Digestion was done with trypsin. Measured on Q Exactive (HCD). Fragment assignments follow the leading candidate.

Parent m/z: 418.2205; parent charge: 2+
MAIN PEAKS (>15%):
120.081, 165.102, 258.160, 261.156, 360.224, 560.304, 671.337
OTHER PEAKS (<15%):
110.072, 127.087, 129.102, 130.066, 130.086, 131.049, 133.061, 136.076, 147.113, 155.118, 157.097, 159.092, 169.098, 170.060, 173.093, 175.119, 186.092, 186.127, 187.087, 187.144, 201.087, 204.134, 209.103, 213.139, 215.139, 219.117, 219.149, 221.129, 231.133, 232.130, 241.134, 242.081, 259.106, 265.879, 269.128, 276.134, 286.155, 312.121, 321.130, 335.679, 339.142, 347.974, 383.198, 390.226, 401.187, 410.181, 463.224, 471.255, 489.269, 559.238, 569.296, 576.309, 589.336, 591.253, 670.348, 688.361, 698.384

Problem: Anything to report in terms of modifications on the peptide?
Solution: Negative.

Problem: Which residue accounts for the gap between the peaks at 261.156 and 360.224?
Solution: The gap amounts to 99.068; the matching residue is valine (V) at residue mass 99.068.

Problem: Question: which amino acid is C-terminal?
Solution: The residue is lysine (K).

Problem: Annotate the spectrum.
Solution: 147.113 is y1; 204.134 is y2; 261.156 is y3; 360.224 is y4; 489.269 is y5; 560.304 is y6; 688.361 is y7; 276.134 is b2; 129.102 is y1-H2O; 130.086 is y1-NH3; 471.255 is y5-H2O; 670.348 is y7-H2O; 671.337 is y7-NH3; 335.679 is y7-H2O^2; 259.106 is b2-NH3; 157.097 is int. VG; 173.093 is int. AE-CO; 201.087 is int. AE; 120.081 is immonium F

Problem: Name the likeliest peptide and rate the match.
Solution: FQAEVGGK
Confidence: near certain